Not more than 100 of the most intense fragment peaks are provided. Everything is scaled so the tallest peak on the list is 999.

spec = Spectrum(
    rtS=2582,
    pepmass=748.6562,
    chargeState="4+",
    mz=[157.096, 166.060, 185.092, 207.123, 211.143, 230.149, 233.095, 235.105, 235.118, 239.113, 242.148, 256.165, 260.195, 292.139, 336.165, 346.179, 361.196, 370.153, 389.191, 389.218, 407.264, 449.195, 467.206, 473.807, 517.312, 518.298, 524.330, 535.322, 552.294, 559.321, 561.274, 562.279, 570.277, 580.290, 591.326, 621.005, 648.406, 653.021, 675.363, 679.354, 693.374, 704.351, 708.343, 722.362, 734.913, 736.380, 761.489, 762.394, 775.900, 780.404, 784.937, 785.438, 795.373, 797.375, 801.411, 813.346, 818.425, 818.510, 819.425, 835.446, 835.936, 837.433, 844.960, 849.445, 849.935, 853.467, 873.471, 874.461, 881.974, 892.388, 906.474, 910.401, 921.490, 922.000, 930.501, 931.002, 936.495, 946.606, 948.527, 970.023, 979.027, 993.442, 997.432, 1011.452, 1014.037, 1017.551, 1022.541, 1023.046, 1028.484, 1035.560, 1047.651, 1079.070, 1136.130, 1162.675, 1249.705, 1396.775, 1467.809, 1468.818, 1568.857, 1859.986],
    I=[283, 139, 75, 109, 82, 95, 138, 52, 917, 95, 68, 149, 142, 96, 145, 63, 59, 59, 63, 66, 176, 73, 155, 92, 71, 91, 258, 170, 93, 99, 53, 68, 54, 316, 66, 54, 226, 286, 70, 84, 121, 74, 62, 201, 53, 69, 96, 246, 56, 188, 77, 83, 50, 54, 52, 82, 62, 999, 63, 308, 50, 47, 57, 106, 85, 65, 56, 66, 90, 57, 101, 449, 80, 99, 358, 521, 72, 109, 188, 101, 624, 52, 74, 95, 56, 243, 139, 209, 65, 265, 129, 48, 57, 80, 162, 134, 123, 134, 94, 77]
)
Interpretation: GVVPHTMILSPPGHTAFSDTKGLIQFIK
Certainty: secure
Modified residues: none | Calculated mass: 2990.6052 Da | Precursor error: -3.2 ppm | Explained intensity: 75% | Source protein: Ferredoxin-dependent glutamate synthase (Fjoh_2409, A5FH79) | Residues: 265-292 | Taxon: Flavobacterium johnsoniae
Peak labels:
| m/z | ion |
|---|---|
| 260.195 | y2 +IK |
| 407.264 | y3 +F |
| 535.322 | y4 +Q |
| 648.406 | y5 +I |
| 761.489 | y6 +L |
| 818.510 | y7 +G |
| 946.606 | y8 +K |
| 473.807 | y8++ |
| 1047.651 | y9 +T |
| 524.330 | y9++ |
| 1162.675 | y10 +D |
| 1249.705 | y11 +S |
| 1396.775 | y12 +F |
| 1467.809 | y13 +A |
| 1568.857 | y14 +T |
| 784.937 | y14++ |
| 853.467 | y15++ +H |
| 881.974 | y16++ +G |
| 1859.986 | y17 +P |
| 930.501 | y17++ |
| 979.027 | y18++ +P |
| 653.021 | y18+++ |
| 1022.541 | y19++ +S |
| 157.096 | b2 +GV |
| 256.165 | b3 +V |
| 591.326 | b6 +PHT |
| 722.362 | b7 +M |
| 835.446 | b8 +I |
| 948.527 | b9 +L |
| 1035.560 | b10 +S |
| 517.312 | y4-H2O |
| 518.298 | y4-NH3 |
| 921.490 | y17-H2O++ |
| 970.023 | y18-H2O++ |
| 1014.037 | y19-NH3++ |
| 704.351 | b7-H2O |
| 1017.551 | b10-H2O |
| 185.092 | internal SP |
| 207.123 | internal PH-CO |
| 230.149 | internal TK |
| 233.095 | internal TM |
| 235.105 | internal FS |
| 235.118 | internal PH |
| 239.113 | internal HT |
| 242.148 | internal IQ |
| 292.139 | internal PGH |
| 336.165 | internal PHT |
| 346.179 | internal TMI |
| 370.153 | internal HTM |
| 389.191 | internal PPGH |
| 389.218 | internal IQF |
| 467.206 | internal PHTM |
| 561.274 | internal PPGHTA |
| 580.290 | internal PHTMI |
| 693.374 | internal PHTMIL |
| 785.438 | y14++ isotope |
| 922.000 | y17-H2O++ isotope |
| 931.002 | y17++ isotope |
| 1023.046 | y19++ isotope |
| 1468.818 | y13 isotope |

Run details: Taxonomy: Flavobacterium johnsoniae UW101. Sample details: strain: UW101; extract: SDS-PAGE gel bands, trypsin digest. Proteolysis was carried out with trypsin. Run on Orbitrap Fusion Lumos.